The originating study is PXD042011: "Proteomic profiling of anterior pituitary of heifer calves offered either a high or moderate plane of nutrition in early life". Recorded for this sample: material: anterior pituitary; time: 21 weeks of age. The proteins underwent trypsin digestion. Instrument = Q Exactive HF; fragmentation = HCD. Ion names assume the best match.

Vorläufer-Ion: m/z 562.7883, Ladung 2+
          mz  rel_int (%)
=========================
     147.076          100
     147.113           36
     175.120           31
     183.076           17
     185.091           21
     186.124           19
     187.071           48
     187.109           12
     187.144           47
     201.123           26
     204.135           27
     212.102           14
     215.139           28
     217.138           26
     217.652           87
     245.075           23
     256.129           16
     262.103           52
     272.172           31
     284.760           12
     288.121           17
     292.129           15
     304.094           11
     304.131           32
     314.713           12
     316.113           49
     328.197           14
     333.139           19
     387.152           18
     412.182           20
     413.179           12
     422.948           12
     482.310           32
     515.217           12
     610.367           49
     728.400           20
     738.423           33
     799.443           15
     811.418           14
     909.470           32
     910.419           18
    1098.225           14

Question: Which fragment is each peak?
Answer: y1+ at 175.120, b2-H2O+ at 183.076, y2+ at 272.172, a3+ at 288.121, b3+ at 316.113, b4+ at 387.152, y4+ at 482.310, b6+ at 515.217, y6+ at 610.367, y8+ at 738.423

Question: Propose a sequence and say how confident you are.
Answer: [+42.0106]-SADAGAGAPLPR
Assignment confidence: confident
Also possible: n/a